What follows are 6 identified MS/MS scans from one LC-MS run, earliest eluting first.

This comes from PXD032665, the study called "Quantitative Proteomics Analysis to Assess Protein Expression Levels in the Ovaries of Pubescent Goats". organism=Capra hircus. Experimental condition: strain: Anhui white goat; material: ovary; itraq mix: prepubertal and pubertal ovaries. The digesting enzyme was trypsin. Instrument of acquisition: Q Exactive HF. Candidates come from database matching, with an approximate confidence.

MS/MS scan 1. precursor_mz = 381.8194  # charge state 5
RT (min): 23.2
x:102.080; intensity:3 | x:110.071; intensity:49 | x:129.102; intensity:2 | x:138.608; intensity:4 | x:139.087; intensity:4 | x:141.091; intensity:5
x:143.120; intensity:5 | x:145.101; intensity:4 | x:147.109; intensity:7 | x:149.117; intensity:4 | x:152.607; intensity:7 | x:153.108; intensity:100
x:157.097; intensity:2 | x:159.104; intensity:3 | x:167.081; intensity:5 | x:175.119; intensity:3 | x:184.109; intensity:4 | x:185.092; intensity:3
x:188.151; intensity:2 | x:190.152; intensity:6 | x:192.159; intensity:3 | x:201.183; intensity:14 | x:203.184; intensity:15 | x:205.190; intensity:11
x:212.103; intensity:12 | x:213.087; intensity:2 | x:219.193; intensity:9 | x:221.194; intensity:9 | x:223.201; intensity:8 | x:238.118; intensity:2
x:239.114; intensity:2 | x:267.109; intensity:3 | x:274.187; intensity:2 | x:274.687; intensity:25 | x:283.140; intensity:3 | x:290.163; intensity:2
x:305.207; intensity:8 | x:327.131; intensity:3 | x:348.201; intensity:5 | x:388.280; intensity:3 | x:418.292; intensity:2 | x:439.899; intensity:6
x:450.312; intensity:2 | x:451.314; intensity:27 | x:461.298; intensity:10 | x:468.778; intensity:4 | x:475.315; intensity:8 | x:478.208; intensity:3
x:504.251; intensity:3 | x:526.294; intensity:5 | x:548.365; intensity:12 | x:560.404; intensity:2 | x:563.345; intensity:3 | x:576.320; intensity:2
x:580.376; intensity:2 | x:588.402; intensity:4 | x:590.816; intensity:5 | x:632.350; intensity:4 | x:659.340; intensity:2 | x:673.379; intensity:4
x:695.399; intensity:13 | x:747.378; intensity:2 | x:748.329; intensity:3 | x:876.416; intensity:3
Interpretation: (itraq8)-LGIHEDSQNRK(itraq8) [high, 99%]
Precursor mass error: -4.4 ppm | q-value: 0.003 | Observed mass: 1904.061 Da
Peak assignments:
- 451.314: y1 +K(itraq8)
- 468.778: y5++
- 526.294: y6++ +D
- 590.816: y7++ +E
- 659.340: y8++ +H
- 439.899: y8+++
- 418.292: b1 +(itraq8)-L
- 475.315: b2 +G
- 588.402: b3 +I
- 560.404: a3
- 110.071: H immonium

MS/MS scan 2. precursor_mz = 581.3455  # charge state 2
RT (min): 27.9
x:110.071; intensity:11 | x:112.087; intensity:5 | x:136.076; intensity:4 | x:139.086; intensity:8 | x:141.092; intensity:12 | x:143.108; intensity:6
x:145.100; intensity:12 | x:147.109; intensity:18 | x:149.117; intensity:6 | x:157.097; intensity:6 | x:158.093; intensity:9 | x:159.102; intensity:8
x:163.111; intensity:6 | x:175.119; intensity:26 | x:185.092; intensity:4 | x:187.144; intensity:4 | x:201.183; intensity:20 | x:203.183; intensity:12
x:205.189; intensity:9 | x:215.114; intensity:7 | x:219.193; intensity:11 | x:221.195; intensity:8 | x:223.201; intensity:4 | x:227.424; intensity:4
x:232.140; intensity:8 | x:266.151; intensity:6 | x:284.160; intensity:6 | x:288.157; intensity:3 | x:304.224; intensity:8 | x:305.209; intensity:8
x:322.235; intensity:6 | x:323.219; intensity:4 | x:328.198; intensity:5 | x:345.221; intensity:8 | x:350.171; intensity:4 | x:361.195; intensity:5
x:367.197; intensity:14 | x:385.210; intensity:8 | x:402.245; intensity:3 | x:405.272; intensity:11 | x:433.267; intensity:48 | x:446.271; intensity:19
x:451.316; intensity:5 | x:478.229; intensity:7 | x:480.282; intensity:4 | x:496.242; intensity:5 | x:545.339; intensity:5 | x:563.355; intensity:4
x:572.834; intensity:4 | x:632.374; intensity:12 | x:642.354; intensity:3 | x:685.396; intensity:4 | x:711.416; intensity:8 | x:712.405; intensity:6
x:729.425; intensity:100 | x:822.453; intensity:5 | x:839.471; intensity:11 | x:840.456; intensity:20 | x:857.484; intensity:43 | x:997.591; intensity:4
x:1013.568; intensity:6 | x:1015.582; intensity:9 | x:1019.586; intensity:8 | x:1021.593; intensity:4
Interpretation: (itraq8)-QPSVTIGR [high, 99%]
Precursor mass error: -4.8 ppm | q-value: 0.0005 | Observed mass: 1160.676 Da
Peak assignments:
- 175.119: y1 +R
- 232.140: y2 +G
- 345.221: y3 +I
- 446.271: y4 +T
- 545.339: y5 +V
- 632.374: y6 +S
- 729.425: y7 +P
- 433.267: b1 +(itraq8)-Q
- 158.093: y1-NH3
- 215.114: y2-NH3
- 328.198: y3-NH3
- 711.416: y7-H2O
- 712.405: y7-NH3
- 405.272: a1
- 572.834: precursor-NH3++
- 157.097: int(PS-CO)
- 185.092: int(PS)
- 266.151: int(PSV-H2O)
- 284.160: int(PSV)
- 288.157: int(SVT)
- 385.210: int(PSVT)
- 112.087: R-NH3 immonium

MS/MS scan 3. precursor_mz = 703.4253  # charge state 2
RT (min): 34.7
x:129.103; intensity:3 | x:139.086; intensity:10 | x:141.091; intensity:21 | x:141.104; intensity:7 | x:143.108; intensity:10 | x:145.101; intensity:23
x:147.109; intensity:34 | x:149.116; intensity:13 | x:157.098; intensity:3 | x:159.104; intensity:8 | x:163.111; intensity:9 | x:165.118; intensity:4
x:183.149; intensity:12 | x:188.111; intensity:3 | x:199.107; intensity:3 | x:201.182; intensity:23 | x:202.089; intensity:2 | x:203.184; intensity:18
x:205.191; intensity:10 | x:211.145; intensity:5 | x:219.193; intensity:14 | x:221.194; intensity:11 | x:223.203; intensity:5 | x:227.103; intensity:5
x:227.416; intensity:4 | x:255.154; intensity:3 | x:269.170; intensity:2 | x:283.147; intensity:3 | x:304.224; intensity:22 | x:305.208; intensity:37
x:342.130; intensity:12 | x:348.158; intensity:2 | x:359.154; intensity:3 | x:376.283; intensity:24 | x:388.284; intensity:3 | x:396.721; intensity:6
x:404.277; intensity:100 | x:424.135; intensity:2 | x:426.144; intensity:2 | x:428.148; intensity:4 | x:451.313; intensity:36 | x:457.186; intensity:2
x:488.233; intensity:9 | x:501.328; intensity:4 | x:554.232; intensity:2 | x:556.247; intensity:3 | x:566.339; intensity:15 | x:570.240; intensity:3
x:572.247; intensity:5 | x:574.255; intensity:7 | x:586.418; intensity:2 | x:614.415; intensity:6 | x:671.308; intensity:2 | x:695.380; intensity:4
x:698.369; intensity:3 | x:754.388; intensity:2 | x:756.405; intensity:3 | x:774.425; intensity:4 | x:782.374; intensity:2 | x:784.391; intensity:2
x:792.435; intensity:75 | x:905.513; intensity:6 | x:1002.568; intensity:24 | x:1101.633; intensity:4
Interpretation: (itraq8)-VPIPEDK(itraq8) [high, 99%]
Precursor mass error: -5.5 ppm | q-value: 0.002 | Observed mass: 1404.836 Da
Peak assignments:
- 451.313: y1 +K(itraq8)
- 566.339: y2 +D
- 695.380: y3 +E
- 792.435: y4 +P
- 396.721: y4++
- 905.513: y5 +I
- 1002.568: y6 +P
- 404.277: b1 +(itraq8)-V
- 501.328: b2 +P
- 614.415: b3 +I
- 774.425: y4-H2O
- 376.283: a1
- 586.418: a3
- 305.208: tag ion

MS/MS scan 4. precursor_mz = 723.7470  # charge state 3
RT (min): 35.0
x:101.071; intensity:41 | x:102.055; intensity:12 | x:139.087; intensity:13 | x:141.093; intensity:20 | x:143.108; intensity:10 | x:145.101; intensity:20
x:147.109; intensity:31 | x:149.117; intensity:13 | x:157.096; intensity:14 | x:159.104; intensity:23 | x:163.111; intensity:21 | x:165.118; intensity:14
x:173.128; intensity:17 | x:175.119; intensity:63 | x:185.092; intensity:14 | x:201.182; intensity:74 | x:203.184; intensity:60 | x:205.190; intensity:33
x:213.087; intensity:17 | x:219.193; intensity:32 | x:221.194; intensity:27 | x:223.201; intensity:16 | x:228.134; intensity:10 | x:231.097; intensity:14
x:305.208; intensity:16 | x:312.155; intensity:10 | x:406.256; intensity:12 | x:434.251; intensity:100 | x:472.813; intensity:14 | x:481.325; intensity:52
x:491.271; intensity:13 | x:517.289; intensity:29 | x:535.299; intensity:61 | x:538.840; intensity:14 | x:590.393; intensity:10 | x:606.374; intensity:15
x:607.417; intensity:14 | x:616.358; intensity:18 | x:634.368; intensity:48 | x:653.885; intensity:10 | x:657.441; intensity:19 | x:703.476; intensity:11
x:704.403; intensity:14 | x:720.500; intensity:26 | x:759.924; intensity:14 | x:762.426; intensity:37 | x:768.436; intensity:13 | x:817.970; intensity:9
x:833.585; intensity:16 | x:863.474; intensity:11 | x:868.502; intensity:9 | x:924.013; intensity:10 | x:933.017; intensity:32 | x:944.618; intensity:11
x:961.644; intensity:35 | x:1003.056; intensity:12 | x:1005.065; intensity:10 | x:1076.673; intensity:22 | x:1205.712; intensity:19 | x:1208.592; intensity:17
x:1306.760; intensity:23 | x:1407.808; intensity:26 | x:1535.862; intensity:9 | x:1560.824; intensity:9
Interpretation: (itraq8)-ETVQTTEDQILK(itraq8)R [high, 99%]
Precursor mass error: -3.2 ppm | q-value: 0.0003 | Observed mass: 2168.219 Da
Peak assignments:
- 175.119: y1 +R
- 607.417: y2 +K(itraq8)
- 720.500: y3 +L
- 833.585: y4 +I
- 961.644: y5 +Q
- 481.325: y5++
- 1076.673: y6 +D
- 538.840: y6++
- 1205.712: y7 +E
- 1306.760: y8 +T
- 653.885: y8++
- 1407.808: y9 +T
- 704.403: y9++
- 1535.862: y10 +Q
- 768.436: y10++
- 817.970: y11++ +V
- 868.502: y12++ +T
- 434.251: b1 +(itraq8)-E
- 535.299: b2 +T
- 634.368: b3 +V
- 762.426: b4 +Q
- 863.474: b5 +T
- 1208.592: b8 +TED
- 590.393: y2-NH3
- 703.476: y3-NH3
- 944.618: y5-NH3
- 472.813: y5-NH3++
- 759.924: y10-NH3++
- 517.289: b2-H2O
- 616.358: b3-H2O
- 406.256: a1
- 606.374: a3
- 213.087: int(TE-H2O)
- 228.134: int(VQ)
- 231.097: int(TE)
- 101.071: Q immonium
- 102.055: E immonium

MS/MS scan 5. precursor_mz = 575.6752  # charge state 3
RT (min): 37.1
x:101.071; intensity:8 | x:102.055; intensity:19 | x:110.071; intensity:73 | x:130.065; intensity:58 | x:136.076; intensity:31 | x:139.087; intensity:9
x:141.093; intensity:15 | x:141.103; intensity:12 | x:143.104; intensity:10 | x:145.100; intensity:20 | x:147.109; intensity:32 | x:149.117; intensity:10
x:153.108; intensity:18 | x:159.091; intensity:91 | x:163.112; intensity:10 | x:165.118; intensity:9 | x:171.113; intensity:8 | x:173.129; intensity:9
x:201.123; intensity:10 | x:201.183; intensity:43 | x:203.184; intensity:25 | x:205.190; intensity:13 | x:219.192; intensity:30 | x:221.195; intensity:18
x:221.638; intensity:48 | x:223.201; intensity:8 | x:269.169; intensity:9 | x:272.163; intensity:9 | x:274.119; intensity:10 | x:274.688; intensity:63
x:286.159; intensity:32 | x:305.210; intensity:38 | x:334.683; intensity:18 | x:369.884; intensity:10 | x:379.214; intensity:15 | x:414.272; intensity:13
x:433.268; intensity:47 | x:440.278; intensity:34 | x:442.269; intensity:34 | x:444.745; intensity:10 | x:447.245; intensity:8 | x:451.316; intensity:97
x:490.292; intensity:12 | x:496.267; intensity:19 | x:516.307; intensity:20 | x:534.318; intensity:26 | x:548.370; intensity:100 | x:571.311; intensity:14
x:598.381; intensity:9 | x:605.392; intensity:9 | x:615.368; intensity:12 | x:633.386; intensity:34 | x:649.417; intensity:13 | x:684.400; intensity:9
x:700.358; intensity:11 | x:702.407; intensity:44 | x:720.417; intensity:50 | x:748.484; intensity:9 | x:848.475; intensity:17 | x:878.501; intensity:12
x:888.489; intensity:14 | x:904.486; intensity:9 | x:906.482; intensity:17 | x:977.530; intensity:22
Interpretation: (itraq8)-QTVSWAVTPK(itraq8) [high, 99%]
Precursor mass error: -2.6 ppm | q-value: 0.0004 | Observed mass: 1724.004 Da
Peak assignments:
- 451.316: y1 +K(itraq8)
- 548.370: y2 +P
- 274.688: y2++
- 649.417: y3 +T
- 748.484: y4 +V
- 433.268: b1 +(itraq8)-Q
- 534.318: b2 +T
- 633.386: b3 +V
- 720.417: b4 +S
- 977.530: b6 +WA
- 516.307: b2-H2O
- 615.368: b3-H2O
- 702.407: b4-H2O
- 888.489: b5-H2O
- 605.392: a3
- 171.113: int(AV)
- 173.129: int(TV-CO)
- 201.123: int(TV)
- 274.119: int(SW)
- 101.071: Q immonium
- 159.091: W immonium
- 305.210: tag ion

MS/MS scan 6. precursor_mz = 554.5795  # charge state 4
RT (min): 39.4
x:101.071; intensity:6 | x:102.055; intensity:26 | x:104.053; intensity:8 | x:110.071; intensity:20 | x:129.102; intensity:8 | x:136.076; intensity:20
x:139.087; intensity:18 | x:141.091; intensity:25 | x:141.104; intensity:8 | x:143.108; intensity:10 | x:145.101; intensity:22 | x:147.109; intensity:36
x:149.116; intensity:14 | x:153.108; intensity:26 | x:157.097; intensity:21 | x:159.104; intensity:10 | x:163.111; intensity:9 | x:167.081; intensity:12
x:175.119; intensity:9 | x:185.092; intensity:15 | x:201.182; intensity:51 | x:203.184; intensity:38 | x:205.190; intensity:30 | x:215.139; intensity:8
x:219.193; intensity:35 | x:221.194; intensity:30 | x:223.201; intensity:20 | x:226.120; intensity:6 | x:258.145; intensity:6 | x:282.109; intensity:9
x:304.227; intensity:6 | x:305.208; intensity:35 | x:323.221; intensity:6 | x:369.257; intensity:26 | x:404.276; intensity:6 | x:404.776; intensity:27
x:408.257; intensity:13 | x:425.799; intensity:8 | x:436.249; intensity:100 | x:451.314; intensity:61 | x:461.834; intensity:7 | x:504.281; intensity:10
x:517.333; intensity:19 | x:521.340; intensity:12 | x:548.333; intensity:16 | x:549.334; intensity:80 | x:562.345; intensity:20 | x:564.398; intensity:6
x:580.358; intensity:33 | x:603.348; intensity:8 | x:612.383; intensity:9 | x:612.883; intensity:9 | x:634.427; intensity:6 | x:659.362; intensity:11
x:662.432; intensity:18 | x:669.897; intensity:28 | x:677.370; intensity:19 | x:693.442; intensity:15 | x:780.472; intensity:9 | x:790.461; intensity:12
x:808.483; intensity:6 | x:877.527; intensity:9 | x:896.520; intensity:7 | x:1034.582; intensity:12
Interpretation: (itraq8)-MLIEK(itraq8)DPSLEK(itraq8) [high, 99%]
Precursor mass error: -7.8 ppm | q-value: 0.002 | Observed mass: 2214.289 Da
Peak assignments:
- 451.314: y1 +K(itraq8)
- 580.358: y2 +E
- 693.442: y3 +L
- 780.472: y4 +S
- 877.527: y5 +P
- 436.249: b1 +(itraq8)-M
- 549.334: b2 +L
- 612.383: b5++ +IEK(itraq8)
- 669.897: b6++ +D
- 562.345: y2-H2O
- 408.257: a1
- 521.340: a2
- 634.427: a3
- 659.362: int(EK(itraq8)D-H2O)
- 677.370: int(EK(itraq8)D)
- 790.461: int(IEK(itraq8)D)
- 102.055: E immonium
- 104.053: M immonium
- 612.883: b5++ 13C